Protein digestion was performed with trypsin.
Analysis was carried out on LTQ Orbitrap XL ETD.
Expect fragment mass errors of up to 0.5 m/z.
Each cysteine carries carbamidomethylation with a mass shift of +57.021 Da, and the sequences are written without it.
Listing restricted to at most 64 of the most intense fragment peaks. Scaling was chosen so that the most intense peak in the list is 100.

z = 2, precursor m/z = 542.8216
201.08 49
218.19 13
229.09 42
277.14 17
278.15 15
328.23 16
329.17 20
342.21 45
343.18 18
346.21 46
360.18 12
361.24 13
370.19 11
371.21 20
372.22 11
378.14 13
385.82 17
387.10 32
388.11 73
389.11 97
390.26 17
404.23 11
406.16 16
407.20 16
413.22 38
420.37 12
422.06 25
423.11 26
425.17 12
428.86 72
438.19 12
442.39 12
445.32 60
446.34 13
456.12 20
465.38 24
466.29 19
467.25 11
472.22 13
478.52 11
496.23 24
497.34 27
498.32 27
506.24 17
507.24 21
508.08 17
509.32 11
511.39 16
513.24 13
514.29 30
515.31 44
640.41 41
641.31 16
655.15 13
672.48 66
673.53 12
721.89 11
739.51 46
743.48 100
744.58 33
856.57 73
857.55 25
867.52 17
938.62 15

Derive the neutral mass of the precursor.
Take the m/z, subtract 1.00728, multiply what remains by 2, and you get 1083.629 Da.

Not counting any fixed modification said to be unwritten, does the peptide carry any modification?
None to report.

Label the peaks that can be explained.
y2+ 218.19
y3+ 346.21
y4+ 445.32
y6+ 672.48
y7+ 743.48
y8+ 856.57
y8++ 428.86
b2+ 229.09
b3+ 342.21
b4+ 413.22
b6+ 640.41
b7+ 739.51
b8+ 867.52
b9+ 938.62
y3-H2O+ 328.23
y3-NH3+ 329.17
a2+ 201.08
y4+ 13C 446.34
b6+ 13C 641.31
y6+ 13C 673.53
y7+ 13C 744.58
y8+ 13C 857.55

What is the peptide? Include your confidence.
1) DIIAQVVQAK	99%

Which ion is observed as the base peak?
The m/z 743.48 peak is y7+, meaning the last 7 residues (AQVVQAK), charge 1+.

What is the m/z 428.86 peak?
The peak at m/z 428.86 is assigned to y8++, which represents the last 8 residues (IAQVVQAK), charge 2+.

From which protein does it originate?
60S ribosomal protein L5 (TCDM_07951, V5BHY0), residues 24 to 33.